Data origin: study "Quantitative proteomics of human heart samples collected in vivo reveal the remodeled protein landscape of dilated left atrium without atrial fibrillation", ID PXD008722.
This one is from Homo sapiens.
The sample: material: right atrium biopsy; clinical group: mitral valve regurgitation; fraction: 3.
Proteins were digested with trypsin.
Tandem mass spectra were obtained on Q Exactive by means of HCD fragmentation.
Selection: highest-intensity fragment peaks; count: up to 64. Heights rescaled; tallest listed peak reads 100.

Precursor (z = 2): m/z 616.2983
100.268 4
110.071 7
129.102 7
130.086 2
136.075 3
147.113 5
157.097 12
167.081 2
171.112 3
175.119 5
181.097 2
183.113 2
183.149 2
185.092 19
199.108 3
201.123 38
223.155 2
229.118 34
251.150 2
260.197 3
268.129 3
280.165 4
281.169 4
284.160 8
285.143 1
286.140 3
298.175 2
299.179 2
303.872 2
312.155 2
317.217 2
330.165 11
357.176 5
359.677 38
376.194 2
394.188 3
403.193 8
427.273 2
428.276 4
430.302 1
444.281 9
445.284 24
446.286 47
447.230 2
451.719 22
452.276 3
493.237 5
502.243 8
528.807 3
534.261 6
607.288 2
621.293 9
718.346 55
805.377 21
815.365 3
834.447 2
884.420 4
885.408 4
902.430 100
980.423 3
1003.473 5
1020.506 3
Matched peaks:
- 175.119: y1 +R
- 376.194: y3 +SN
- 447.230: y4 +A
- 534.261: y5 +S
- 621.293: y6 +S
- 718.346: y7 +P
- 359.677: y7 2+
- 805.377: y8 +S
- 403.193: y8 2+
- 902.430: y9 +P
- 451.719: y9 2+
- 1003.473: y10 +T
- 502.243: y10 2+
- 229.118: b2 +DL
- 330.165: b3 +T
- 394.188: y8-H2O 2+
- 884.420: y9-H2O
- 885.408: y9-NH3
- 493.237: y10-H2O 2+
- 312.155: b3-H2O
- 201.123: a2
- 607.288: p-H2O 2+
- 157.097: int. PS-CO
- 167.081: int. PS-H2O
- 171.112: int. TP-CO
- 181.097: int. TP-H2O
- 185.092: int. PS
- 199.108: int. TP
- 268.129: int. TPS-H2O
- 286.140: int. TPS
Ranking:
- DLTPSPSSASNR - firm, 99%
Modified residues: none | Elemental formula: C49H82N16O21 | Monoisotopic mass: 1230.5840 Da | Bond coverage: 9 of 11 | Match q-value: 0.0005 | Protein: Cardiac-enriched FHL2-interacting protein (CEFIP, Q711Q0) | Location: 840-851 | Organism: Homo sapiens | Observed mass: 1230.582 Da | Order not shown by the fragments: D1-L2, S10-N11